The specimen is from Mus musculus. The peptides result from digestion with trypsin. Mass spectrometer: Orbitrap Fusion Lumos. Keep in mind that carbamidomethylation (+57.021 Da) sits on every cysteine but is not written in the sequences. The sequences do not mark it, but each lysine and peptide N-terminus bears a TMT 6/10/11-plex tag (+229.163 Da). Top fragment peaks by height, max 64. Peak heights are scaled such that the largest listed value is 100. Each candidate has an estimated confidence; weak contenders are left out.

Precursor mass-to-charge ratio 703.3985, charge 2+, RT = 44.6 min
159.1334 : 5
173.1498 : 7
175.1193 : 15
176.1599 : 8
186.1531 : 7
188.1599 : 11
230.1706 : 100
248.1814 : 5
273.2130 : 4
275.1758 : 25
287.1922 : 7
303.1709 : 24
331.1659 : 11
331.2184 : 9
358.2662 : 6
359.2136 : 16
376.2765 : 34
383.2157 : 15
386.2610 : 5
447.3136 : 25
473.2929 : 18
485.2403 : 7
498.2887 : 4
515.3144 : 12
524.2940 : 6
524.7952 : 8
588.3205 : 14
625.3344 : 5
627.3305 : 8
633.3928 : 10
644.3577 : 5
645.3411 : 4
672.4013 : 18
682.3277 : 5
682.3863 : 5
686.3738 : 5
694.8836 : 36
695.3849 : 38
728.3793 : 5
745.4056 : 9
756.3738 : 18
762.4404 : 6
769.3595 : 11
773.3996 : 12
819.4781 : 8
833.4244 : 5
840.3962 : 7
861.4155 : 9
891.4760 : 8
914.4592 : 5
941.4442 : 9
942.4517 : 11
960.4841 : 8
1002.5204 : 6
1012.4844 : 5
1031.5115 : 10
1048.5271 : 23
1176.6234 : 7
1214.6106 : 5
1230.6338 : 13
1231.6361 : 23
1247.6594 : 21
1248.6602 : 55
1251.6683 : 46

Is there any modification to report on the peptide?
No modifications to list.

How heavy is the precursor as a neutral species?
Taking the proton mass 1.00728 off the m/z and then multiplying by 2 gives 1404.782 Da.

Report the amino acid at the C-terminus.
The residue is lysine (K).

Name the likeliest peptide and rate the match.
EREEWAK
Confidence: very strong

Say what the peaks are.
y1+: 376.2765
y2+: 447.3136
y3+: 633.3928
y4+: 762.4404
y5+: 891.4760
y6++: 524.2940
b1+: 359.2136
b2+: 515.3144
b3+: 644.3577
b4+: 773.3996
y1-H2O+: 358.2662
y4-NH3+: 745.4056
b2-NH3+: 498.2887
b3-NH3+: 627.3305
b4-NH3+: 756.3738
b5-NH3+: 942.4517
a1+: 331.2184
precursor-NH3++: 694.8836
cleaved tag: 230.1706
y6++ isotope: 524.7952
precursor-NH3++ isotope: 695.3849

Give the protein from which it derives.
Cytochrome b-c1 complex subunit 7 (Uqcrb, Q9D855), residues 104 to 110.

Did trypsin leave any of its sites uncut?
missed=1; after R2.

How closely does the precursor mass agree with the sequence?
Calculation gives m/z 703.3956, hence an error of +4.1 ppm.

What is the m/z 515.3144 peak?
mz=515.3144; ion=b2+; description=the first 2 residues (ER), charge 1+